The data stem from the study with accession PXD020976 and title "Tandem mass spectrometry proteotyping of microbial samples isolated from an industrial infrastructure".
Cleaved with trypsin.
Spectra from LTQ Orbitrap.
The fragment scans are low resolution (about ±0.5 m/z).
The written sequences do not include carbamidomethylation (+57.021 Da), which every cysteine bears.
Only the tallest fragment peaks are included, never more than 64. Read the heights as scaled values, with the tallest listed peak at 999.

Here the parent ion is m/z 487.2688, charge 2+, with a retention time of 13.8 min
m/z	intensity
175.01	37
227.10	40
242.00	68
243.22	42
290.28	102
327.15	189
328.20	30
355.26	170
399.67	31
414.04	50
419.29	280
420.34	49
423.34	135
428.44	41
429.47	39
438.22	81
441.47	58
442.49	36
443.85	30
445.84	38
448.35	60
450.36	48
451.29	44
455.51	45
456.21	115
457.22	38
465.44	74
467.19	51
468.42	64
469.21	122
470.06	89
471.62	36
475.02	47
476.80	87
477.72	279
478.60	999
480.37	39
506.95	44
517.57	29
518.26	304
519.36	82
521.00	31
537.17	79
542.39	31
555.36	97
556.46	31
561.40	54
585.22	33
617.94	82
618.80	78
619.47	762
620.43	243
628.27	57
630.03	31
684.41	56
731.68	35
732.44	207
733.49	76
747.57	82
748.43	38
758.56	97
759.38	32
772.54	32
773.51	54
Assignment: AGLLTVEDR
Confidence in the match: 99%
Modifications: none | Observed mass: 972.523 Da | Residues the ladder does not order: A1-G2, D8-R9
Interpreted peaks: 290.28 y2, 419.29 y3, 518.26 y4, 619.47 y5, 732.44 y6, 423.34 y7^2+, 355.26 b4, 456.21 b5, 555.36 b6, 684.41 b7, 438.22 b5-H2O, 478.60 parent-H2O^2+, 420.34 y3 M+1, 457.22 b5 M+1, 519.36 y4 M+1, 556.46 b6 M+1, 620.43 y5 M+1, 733.49 y6 M+1